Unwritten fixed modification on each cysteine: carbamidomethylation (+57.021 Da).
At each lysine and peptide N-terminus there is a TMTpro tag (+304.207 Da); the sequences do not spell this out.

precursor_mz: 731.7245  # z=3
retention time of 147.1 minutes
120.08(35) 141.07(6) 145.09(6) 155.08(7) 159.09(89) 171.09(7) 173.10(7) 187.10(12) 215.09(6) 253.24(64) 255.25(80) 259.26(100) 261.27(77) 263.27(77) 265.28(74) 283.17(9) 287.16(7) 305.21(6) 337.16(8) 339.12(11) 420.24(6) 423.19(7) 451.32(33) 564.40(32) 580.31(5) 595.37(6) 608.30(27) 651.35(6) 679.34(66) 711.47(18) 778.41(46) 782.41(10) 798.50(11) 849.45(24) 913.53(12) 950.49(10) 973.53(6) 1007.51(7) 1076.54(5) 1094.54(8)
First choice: DGMAVATGSWDSFLK - almost certain
Mods: only the fixed ones
Chemical formula: C86[13C]14H155N19[15N]4O29S
Calculated monoisotopic mass: 2192.1433 Da
Explained intensity: 43%
Bonds covered: 13 of 14
Specificity: one end was not made by the enzyme
Labelled peaks:
120.08,imm(F)
159.09,imm(W)
305.21,tag ion
420.24,b(1)
451.32,y(1)
564.40,y(2)
580.31,a(3)
608.30,b(3)
651.35,a(4)
679.34,b(4)
711.47,y(3)
778.41,b(5)
798.50,y(4)
849.45,b(6)
913.53,y(5)
950.49,b(7)
1007.51,b(8)
1076.54,b(9)-H2O
1094.54,b(9)

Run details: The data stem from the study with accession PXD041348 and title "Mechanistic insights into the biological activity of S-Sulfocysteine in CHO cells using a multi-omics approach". Biological source: Cricetulus griseus. Conditions of this sample: run type: fraction series; strain: CHO-K1 GS; material: cells; extract: tryptic peptides, high pH reversed-phase fraction; fraction: fraction 3. The digesting enzyme was trypsin. Instrument used: timsTOF Pro.